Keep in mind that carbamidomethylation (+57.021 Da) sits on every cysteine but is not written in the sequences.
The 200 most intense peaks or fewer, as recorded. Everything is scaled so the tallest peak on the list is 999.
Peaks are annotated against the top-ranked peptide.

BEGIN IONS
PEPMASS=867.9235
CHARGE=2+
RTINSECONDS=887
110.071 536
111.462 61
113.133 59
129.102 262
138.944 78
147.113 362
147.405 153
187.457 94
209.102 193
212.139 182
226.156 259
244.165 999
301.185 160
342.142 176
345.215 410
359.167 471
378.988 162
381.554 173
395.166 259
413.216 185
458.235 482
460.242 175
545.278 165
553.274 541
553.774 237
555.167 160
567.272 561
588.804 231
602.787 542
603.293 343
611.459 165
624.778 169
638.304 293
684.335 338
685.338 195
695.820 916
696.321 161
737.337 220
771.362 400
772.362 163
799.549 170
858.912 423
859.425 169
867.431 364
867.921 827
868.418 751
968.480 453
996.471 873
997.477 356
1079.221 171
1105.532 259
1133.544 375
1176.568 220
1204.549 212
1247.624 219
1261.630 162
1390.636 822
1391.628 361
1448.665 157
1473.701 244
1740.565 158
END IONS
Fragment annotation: 147.113 y1 +K, 244.165 y2 +P, 345.215 y3 +T, 460.242 y4 +D, 359.167 b3 +SRD, 458.235 b4 +V, 684.335 b6 +PE, 771.362 b7 +S, 996.471 b9 +PQ, 1133.544 b10 +H, 567.272 b10++, 1204.549 b11 +A, 602.787 b11++, 638.304 b12++ +A, 1390.636 b13 +D, 695.820 b13++, 129.102 y1-H2O, 226.156 y2-H2O, 1473.701 y14-H2O, 342.142 b3-NH3, 737.337 b14-H2O++, 968.480 a9, 1105.532 a10, 1176.568 a11, 858.912 parent-H2O++, 859.425 parent-NH3++, 867.921 parent++, 209.102 HA internal, 395.166 HAAD internal, 110.071 imm. H, 603.293 b11++ isotope, 685.338 b6 isotope, 696.321 b13++ isotope, 772.362 b7 isotope, 868.418 parent++ isotope, 997.477 b9 isotope, 1391.628 b13 isotope
Putative peptide: SRDVPESPQHAADTPK (very high)
Modifications: none
Calculated monoisotopic mass: 1733.8333 Da
Mass error: -0.5 ppm
Share of listed intensity explained: 77%

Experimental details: Spectra were acquired by HCD fragmentation. Origin: chemical peptide synthesis.